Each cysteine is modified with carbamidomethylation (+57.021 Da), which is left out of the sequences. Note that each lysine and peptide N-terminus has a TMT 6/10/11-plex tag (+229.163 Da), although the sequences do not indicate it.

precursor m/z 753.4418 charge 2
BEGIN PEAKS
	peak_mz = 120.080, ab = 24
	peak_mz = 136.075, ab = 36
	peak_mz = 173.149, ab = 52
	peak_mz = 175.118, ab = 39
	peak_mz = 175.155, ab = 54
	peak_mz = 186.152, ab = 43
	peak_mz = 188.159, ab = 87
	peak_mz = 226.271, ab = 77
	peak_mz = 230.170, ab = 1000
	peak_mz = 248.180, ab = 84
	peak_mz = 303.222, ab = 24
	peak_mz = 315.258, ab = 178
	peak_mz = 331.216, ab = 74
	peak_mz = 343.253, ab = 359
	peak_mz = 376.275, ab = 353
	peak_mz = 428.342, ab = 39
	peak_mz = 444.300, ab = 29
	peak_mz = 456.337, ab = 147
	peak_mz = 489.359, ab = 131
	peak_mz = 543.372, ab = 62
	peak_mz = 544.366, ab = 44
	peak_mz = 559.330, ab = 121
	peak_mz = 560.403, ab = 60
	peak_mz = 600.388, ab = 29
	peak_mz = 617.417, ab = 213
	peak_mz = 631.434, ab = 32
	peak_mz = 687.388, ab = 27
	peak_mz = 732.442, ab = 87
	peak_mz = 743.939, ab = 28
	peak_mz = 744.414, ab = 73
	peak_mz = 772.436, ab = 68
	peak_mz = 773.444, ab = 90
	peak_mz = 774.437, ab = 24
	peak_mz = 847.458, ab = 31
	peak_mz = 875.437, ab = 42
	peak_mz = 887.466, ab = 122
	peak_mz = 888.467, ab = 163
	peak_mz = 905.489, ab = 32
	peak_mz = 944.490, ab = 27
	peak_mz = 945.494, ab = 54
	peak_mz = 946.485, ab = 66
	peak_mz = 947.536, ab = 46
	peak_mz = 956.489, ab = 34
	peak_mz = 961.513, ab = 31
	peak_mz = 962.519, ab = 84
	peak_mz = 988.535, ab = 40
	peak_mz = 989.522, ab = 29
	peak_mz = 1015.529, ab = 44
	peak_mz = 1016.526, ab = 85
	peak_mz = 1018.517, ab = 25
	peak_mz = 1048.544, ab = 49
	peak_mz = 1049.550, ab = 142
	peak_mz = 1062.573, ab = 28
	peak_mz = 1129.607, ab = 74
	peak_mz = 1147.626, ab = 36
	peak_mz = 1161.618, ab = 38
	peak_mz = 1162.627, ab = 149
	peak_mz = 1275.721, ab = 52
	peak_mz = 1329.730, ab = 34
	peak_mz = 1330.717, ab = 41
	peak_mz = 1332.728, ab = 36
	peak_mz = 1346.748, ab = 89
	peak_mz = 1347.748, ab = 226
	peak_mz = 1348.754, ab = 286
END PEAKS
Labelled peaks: 230.170 -> intact tag | 376.275 -> y(1) | 489.359 -> y(2) | 559.330 -> b(3) | 331.216 -> b(1) | 744.414 -> b(5) | 946.485 -> b(7) | 543.372 -> y(3)-NH3 | 560.403 -> y(3) | 947.536 -> y(7) | 875.437 -> b(6) | 631.434 -> y(4) | 847.458 -> a(6) | 444.300 -> b(2) | 1062.573 -> y(8) | 687.388 -> b(4) | 303.222 -> a(1)
Interpretation: TIDQGMAALK [0.99]
PTMs: only the fixed ones | Formula: C60[13C]8H118N14[15N]2O19S | Calculated monoisotopic mass: 1504.8689 Da | Error: +0.1 ppm | Share of listed intensity explained: 37% | Observed mass: 1504.869 Da | Stretches of unproven order: none

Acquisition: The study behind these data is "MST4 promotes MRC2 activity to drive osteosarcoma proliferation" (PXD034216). Source species: Homo sapiens. The sample: strain: SaOS-2; material: osteosarcoma cells; tmt mix: MST4 overexpression and empty vector control, three replicates each. The protein sample was treated with trypsin for digestion. Instrument: Orbitrap Fusion; fragmentation: HCD.